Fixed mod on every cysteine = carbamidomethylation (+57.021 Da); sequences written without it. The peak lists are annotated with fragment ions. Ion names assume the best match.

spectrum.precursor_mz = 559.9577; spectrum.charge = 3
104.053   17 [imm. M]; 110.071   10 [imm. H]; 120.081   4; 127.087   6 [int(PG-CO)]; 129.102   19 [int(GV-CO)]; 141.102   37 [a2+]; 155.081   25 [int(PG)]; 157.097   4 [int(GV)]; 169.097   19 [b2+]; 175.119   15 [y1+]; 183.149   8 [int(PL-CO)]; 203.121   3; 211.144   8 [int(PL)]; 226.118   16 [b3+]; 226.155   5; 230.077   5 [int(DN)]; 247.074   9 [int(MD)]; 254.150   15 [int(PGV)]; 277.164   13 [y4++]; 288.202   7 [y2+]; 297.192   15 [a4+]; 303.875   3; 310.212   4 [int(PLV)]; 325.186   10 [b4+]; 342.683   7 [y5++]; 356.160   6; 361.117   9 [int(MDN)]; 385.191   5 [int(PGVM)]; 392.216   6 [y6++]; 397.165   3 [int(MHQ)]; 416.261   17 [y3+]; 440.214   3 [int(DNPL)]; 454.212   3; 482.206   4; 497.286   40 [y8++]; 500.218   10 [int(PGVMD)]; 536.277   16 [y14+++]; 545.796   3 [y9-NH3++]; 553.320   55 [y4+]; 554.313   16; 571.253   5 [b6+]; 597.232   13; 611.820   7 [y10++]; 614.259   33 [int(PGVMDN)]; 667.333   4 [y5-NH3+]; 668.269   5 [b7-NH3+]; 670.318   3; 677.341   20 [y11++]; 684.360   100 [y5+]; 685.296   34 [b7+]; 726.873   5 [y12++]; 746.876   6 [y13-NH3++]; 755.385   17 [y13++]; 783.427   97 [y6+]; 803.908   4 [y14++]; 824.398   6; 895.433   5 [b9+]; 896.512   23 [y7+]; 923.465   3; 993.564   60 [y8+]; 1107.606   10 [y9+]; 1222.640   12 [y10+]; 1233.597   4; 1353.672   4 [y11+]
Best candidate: APGVMDNPLVMHQLR (prob. 99%)
Modified residues: none; Calculated mass: 1676.8491 Da; Precursor mass error: +1.3 ppm; Source protein: Myosin-6 (MYH6, P13533); Location: 682-696; Order not shown by the fragments: none

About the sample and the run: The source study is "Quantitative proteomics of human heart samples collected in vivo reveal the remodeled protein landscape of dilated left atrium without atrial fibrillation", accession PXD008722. Taxon: Homo sapiens. Sample conditions: material: right atrium biopsy; clinical group: mitral valve regurgitation; fraction: 5. The peptides result from digestion with trypsin. The fragmentation method was HCD, and the measurements were made on Q Exactive.